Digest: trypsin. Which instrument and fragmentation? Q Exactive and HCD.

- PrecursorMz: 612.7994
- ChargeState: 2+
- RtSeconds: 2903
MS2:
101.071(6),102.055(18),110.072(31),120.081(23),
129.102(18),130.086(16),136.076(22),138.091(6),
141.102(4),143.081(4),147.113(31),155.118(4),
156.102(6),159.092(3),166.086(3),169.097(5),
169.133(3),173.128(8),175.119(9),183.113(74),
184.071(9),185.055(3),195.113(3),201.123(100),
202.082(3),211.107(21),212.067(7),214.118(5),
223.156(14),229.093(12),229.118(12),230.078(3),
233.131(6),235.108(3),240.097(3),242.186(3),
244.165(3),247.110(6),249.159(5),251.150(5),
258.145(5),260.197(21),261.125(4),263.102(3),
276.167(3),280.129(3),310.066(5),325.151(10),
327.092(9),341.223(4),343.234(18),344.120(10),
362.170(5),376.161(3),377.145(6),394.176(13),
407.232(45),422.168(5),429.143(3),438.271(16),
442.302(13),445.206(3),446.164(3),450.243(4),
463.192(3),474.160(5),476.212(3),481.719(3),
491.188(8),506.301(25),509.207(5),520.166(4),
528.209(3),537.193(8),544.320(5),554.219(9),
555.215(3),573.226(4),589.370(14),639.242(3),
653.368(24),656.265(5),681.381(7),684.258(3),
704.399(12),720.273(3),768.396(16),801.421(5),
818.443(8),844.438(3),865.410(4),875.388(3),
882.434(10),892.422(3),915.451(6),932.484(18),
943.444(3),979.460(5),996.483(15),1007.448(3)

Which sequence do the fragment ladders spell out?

The neutral mass calculated from the precursor m/z 612.7994 and charge 2+ is 1223.584 Da.

y series, read from the C-terminus, beginning at water plus a proton (19.018):
y1 147.113: +128.095 = K
y2 260.197: +113.084 = L/I
y3 407.232: +147.035 = M(+15.99)
y4 506.301: +99.069 = V
y5 653.368: +147.067 = F
y6 768.396: +115.028 = D
y7 882.434: +114.038 = N
y8 996.483: +114.049 = N
Subtracting the last y ion from MH+: 228.11 = a gap, perhaps D + L/I, or E + V, or M + P

These singly charged ions give only part of the sequence: {228.11}NNDFVM(+15.99)LK. L is written for L/I.

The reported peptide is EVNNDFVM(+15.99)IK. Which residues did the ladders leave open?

EV weighs 228.111, for the gap of 228.11.
Whole peptide: calculated 1223.586 Da, measured 1223.584.

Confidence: firm, 99%
Interpreted peaks: y1 (147.113); y2 (260.197); y3 (407.232); y4 (506.301); y5 (653.368); y6 (768.396); y7 (882.434); y8 (996.483); b2 (229.118); y1-H2O (129.102); y1-NH3 (130.086); y2-H2O (242.186); y3-CH4SO (343.234); y4-CH4SO (442.302); y5-CH4SO (589.370); y6-CH4SO (704.399); y7-CH4SO (818.443); y7-NH3 (865.410); y8-CH4SO (932.484); y8-NH3 (979.460); b2-H2O (211.107); b3-H2O (325.151); b5-H2O (554.219); a1 (102.055); a2 (201.123); internal ND-CO (202.082); internal VN (214.118); internal NN (229.093); internal ND (230.078); internal M(+15.99)I-CO (233.131); internal DF-CO (235.108); internal VM(+15.99) (247.110); internal M(+15.99)I (261.125); internal DF (263.102); internal NND (344.120); internal DFV (362.170); internal NDF (377.145); internal FVM(+15.99) (394.176); internal NDFV (476.212); internal NNDF (491.188); internal DFVM(+15.99) (509.207); imm. F (120.081)